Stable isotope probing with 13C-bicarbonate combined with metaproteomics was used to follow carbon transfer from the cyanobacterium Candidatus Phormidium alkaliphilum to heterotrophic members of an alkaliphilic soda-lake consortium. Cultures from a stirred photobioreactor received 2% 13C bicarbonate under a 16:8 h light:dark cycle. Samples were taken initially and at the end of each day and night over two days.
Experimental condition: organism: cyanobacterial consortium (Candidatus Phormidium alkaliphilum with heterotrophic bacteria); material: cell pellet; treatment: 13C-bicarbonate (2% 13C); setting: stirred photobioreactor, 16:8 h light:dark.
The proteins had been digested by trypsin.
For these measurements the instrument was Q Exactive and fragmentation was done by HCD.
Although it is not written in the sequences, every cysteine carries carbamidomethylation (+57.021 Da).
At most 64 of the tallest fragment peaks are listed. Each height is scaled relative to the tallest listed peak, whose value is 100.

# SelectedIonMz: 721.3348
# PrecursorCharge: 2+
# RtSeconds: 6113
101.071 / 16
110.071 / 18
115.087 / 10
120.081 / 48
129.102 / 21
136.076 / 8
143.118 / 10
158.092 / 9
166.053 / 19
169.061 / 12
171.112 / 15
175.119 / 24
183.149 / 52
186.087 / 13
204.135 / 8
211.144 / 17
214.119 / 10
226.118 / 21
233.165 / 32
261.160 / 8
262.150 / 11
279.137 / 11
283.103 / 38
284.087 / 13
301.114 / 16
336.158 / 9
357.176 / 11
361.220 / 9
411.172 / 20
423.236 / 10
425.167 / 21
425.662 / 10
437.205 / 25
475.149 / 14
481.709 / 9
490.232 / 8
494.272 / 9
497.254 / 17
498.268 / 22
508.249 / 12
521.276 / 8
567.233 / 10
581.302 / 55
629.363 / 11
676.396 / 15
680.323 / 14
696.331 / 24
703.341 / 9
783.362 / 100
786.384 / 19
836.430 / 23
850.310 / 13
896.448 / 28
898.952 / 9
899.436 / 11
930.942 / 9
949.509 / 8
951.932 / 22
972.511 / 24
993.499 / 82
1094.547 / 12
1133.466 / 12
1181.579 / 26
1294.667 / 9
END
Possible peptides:
1. ETDM(ox)LCTTLVSR, probability 0.90
Modifications: oxidation on M4
Theoretical neutral mass: 1440.6589 Da
Precursor error: -2.6 ppm
Share of listed intensity explained: 9%
Bond coverage: 6 of 11
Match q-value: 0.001
Peak labels: 175.12 [y1] | 836.43 [y7] | 676.40 [y6] | 475.15 [b4-18] | 262.15 [y2] | 158.09 [y1-17] | 361.22 [y3] | 949.51 [y8]